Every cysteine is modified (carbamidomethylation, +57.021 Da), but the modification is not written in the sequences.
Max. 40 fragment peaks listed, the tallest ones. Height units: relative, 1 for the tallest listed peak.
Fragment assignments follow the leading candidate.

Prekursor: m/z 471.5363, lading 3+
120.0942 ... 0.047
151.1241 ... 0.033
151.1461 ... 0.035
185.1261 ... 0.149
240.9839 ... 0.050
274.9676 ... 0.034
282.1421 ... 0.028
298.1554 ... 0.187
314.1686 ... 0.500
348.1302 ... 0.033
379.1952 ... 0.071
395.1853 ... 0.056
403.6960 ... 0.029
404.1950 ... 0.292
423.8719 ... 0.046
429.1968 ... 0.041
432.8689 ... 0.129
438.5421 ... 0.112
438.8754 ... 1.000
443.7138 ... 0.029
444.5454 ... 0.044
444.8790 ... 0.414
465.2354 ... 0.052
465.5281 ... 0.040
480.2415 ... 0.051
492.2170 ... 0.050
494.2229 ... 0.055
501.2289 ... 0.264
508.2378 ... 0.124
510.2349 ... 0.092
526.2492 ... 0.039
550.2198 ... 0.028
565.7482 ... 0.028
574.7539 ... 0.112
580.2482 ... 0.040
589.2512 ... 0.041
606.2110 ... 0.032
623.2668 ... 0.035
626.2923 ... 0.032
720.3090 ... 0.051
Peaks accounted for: 185.13 is y1 | 282.14 is internal DR[Label:13C(6)15N(4)] | 298.16 is y4^2 | 314.17 is y2 | 348.13 is b2 | 379.20 is b3-H3PO4 | 395.19 is y6-H2O^2 | 404.20 is y6^2 | 429.20 is y3 | 438.88 is precursor-H3PO4^3 | 443.71 is b7-H3PO4^2 | 465.53 is precursor-H2O^3 | 494.22 is internal PDR[Label:13C(6)15N(4)]D | 501.23 is b8-H3PO4^2 | 508.24 is b4-H3PO4 | 550.22 is b8^2 | 565.75 is b9-H3PO4^2 | 574.75 is y9-H3PO4^2 | 606.21 is b4 | 623.27 is internal PDR[Label:13C(6)15N(4)]DE | 720.31 is b6-H3PO4
Sequence: R[Label:13C(6)15N(4)]T[Phospho]EEPDR[Label:13C(6)15N(4)]DER[Label:13C(6)15N(4)] [near certain]
Bonds covered: 6 of 9
Taxon: Homo sapiens

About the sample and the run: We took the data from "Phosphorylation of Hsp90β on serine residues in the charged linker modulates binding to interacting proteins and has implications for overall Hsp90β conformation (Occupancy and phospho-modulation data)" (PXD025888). The biological material was derived from Homo sapiens. These spectra were measured on Orbitrap Fusion.